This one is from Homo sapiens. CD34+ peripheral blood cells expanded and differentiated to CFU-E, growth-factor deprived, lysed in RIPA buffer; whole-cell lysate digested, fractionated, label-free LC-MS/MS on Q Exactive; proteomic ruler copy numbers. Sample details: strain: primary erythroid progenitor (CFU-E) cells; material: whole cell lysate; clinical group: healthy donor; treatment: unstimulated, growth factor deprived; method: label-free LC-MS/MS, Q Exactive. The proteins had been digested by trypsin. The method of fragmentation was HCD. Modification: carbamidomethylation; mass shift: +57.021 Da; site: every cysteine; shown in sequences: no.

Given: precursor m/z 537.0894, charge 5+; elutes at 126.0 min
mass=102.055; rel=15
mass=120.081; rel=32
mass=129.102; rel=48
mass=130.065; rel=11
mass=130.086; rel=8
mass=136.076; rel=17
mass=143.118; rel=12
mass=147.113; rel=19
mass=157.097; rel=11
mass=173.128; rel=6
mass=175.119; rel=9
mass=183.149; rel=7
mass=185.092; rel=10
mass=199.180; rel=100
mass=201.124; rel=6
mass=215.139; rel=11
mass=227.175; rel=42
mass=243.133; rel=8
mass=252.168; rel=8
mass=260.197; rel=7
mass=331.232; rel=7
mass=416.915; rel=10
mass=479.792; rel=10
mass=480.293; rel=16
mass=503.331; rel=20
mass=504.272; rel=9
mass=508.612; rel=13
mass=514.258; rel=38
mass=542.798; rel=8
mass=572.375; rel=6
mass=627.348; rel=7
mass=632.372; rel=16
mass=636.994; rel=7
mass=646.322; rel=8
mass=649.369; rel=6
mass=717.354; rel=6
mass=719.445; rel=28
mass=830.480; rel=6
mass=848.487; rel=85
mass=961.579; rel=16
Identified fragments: y1 +K 147.11 | y4 +SIR 503.33 | y4++ 252.17 | y5 +E 632.37 | y8++ +DFL 504.27 | y10+++ +LK 416.92 | b4 514.26 | b5 +I 627.35 | b9++ 542.80 | b12++ +M(+15.99)SD 717.35 | b16+++ 646.32 | y1-H2O 129.10 | y1-NH3 130.09 | immonium E 102.06 | immonium F 120.08
Best hit: LREDIKEISM(+15.99)SDLKDFLESIRK (0.90)
Mods: oxidation on M10
Calculated mass: 2680.4106 Da
Error: +0.0 ppm
Cleavages seen: 9 of 21